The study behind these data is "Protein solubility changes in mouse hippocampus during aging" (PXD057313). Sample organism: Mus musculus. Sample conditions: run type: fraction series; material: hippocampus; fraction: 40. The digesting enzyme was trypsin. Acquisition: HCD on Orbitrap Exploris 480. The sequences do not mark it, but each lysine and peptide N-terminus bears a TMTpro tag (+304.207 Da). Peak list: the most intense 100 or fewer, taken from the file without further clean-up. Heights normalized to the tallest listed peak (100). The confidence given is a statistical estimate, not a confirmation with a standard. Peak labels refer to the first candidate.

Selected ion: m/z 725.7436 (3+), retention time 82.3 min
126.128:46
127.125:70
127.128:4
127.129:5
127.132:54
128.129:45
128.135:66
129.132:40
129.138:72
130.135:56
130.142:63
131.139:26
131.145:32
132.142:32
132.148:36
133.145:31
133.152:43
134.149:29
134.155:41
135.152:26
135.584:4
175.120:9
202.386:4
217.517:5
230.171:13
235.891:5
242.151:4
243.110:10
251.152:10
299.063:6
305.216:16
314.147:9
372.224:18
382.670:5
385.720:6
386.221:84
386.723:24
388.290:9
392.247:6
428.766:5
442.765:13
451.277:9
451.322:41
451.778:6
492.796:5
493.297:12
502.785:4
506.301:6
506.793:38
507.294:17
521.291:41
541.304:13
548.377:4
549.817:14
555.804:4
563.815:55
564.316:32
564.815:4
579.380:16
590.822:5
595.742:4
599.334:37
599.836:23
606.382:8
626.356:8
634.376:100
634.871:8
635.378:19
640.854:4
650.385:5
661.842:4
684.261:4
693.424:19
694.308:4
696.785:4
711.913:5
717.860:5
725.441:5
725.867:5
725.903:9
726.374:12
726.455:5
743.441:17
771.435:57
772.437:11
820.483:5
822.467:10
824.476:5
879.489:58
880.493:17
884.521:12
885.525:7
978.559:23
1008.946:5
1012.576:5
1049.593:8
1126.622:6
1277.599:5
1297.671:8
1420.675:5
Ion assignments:
* 451.322 = y1+ +K
* 579.380 = y2+ +Q
* 693.424 = y3+ +N
* 822.467 = y4+ +E
* 879.489 = y5+ +G
* 978.559 = y6+ +V
* 1049.593 = y7+ +A
* 392.247 = b1+ +S
* 521.291 = b2+ +E
* 634.376 = b3+ +L
* 771.435 = b4+ +H
* 386.221 = b4++
* 884.521 = b5+ +I
* 442.765 = b5++
* 1012.576 = b6+ +Q
* 506.793 = b6++
* 1126.622 = b7+ +N
* 563.815 = b7++
* 599.334 = b8++ +A
* 590.822 = b8-NH3++
* 493.297 = a2+
* 606.382 = a3+
* 743.441 = a4+
* 242.151 = int IQ
* 243.110 = int QN
* 251.152 = int LH
* 314.147 = int QNA
* 305.216 = cleaved tag
* 126.128 = reporter ion
* 127.125 = reporter ion
* 127.128 = reporter ion
* 127.129 = reporter ion
* 127.132 = reporter ion
* 128.129 = reporter ion
* 128.135 = reporter ion
* 129.132 = reporter ion
* 129.138 = reporter ion
* 130.135 = reporter ion
* 130.142 = reporter ion
* 131.139 = reporter ion
* 131.145 = reporter ion
* 132.142 = reporter ion
* 132.148 = reporter ion
* 133.145 = reporter ion
* 133.152 = reporter ion
* 134.149 = reporter ion
* 134.155 = reporter ion
* 135.152 = reporter ion
* 386.723 = b4++ 13C
* 507.294 = b6++ 13C
* 564.316 = b7++ 13C
* 564.815 = b7++ 13C2
* 599.836 = b8++ 13C
* 635.378 = b3+ 13C
* 772.437 = b4+ 13C
* 880.493 = y5+ 13C
* 885.525 = b5+ 13C
Rank 1: SELHIQNAVGENQK
Estimated confidence: secure, 99%
Also possible: none close
Formula: C81[13C]14H157N23[15N]4O30 | Intensity explained: 86% | Bond coverage: 13 of 13 | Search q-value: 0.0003 | Protein: Contactin-associated protein-like 4 (Cntnap4, Q99P47) | Position in protein: 1293-1306 | Measured neutral mass: 2174.209 Da